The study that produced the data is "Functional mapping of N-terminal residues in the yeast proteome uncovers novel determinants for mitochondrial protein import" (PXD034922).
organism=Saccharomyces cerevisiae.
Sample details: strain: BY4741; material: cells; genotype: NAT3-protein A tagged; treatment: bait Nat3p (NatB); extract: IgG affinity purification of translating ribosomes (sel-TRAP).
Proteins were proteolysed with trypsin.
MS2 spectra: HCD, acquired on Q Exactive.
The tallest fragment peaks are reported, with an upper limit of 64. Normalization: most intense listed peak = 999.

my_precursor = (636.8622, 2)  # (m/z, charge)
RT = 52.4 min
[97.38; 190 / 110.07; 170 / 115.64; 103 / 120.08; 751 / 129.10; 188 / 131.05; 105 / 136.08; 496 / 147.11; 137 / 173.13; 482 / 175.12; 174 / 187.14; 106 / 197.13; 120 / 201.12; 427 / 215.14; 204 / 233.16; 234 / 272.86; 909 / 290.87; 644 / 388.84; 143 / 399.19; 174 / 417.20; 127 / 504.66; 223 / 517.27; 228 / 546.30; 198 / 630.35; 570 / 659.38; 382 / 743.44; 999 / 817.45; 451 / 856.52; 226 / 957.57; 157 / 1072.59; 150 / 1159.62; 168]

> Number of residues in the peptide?
Number of residues: 11.

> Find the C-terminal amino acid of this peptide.
The residue is arginine (R).

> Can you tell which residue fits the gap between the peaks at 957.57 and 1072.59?
Delta = 115.02; match: aspartate (D) (residue mass 115.03).

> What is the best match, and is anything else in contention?
LSDTLIIDQVR (high)

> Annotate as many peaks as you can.
173.13  a2
175.12  y1
187.14  internal-TL-CO
197.13  internal-TL-H2O
201.12  b2
215.14  internal-TL
399.19  b4-H2O
417.20  b4
517.27  y4
630.35  y5
743.44  y6
856.52  y7
957.57  y8
1072.59  y9
1159.62  y10

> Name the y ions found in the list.
y1, y4, y5, y6, y7, y8, y9 and y10.

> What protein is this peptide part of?
Mediator of RNA polymerase II transcription subunit 5 (NUT1, P53114), residues 148 to 158.

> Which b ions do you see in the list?
b2 and b4.